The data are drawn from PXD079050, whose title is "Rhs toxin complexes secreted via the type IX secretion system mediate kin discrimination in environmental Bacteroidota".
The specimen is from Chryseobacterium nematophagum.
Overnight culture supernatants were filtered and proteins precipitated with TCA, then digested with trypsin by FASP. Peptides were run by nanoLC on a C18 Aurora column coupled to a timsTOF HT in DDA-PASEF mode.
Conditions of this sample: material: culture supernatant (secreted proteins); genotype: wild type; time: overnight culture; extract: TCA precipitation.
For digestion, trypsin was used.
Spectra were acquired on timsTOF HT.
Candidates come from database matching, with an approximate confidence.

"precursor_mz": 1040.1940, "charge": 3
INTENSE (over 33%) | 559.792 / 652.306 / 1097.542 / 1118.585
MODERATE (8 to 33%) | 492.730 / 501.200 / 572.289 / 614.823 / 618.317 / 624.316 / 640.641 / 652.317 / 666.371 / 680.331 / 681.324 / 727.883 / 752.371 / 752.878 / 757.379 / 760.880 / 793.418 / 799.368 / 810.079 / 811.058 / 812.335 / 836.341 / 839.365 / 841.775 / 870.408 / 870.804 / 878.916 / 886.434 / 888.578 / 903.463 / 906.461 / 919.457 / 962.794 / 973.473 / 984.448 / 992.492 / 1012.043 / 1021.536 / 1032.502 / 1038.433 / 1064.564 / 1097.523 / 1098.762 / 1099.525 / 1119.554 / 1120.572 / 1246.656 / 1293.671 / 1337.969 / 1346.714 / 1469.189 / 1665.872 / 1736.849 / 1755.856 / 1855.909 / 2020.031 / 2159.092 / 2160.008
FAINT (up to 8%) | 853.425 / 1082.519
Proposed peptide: AGFYGGVFANIPVASSFSVQPEVLYNGAGAK selected as M+1 (65%); else AGFYGGVFANIPVASSFSVQ(+0.98)PEVLYNGAGAK (25%)
Deamidation and a 13C precursor both add about 1 Da.
Measured neutral mass: 3117.560 Da (M+1 peak)
Peak identities (first sequence):
ion	m/z
y11²⁺	559.792
y12-H2O²⁺	614.823
a7	624.316
b7	652.306
y7	680.331
y8	793.418
b8	799.368
b9	870.408
b10	984.448
y10	1021.536
b11	1097.542
y11	1118.585
y12	1246.656
b13	1293.671
b14-H2O	1346.714
y17-NH3	1736.849
b18-NH3	1755.856